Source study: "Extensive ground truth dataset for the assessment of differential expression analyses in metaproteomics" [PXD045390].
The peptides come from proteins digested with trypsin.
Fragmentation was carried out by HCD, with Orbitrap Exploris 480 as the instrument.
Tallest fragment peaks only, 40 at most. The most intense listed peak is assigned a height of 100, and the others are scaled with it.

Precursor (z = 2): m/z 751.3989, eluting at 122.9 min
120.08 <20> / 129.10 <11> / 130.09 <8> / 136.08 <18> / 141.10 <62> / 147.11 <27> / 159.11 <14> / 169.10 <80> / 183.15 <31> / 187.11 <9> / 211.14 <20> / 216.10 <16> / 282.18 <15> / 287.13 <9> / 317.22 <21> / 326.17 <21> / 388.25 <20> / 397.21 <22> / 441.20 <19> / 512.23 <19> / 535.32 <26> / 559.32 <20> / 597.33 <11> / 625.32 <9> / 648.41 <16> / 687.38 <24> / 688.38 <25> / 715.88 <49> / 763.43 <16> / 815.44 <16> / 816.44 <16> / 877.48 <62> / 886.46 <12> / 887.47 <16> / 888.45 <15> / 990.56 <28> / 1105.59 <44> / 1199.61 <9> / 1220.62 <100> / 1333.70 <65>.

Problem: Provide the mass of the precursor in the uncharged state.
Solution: By the relation M = (m/z − 1.00728) × 2, M is 1500.783 Da.

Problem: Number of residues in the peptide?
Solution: Its length is 14 residues.

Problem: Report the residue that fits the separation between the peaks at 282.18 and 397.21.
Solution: Gap 115.03: aspartate (D), residue mass 115.03.

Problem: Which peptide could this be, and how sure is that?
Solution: APLDDINDIFAGLK
How sure: 99%

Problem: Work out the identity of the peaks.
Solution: 120.08: imm. F; 129.10: y1-H2O; 130.09: y1-NH3; 141.10: a2; 147.11: y1; 169.10: b2; 183.15: internal-PL-CO; 211.14: internal-PL; 282.18: b3; 317.22: y3; 326.17: internal-PLD; 388.25: y4; 397.21: b4; 441.20: internal-PLDD; 512.23: b5; 535.32: y5; 597.33: a6; 625.32: b6; 648.41: y6; 715.88: y13 2+; 763.43: y7; 877.48: y8; 990.56: y9; 1105.59: y10; 1220.62: y11; 1333.70: y12
Likely interfering peptide: NTAFLIQNFAELAQGAPISSR (3+), giving 216.10: b2; 287.13: b3; 559.32: y5; 687.38: y7; 815.44: y8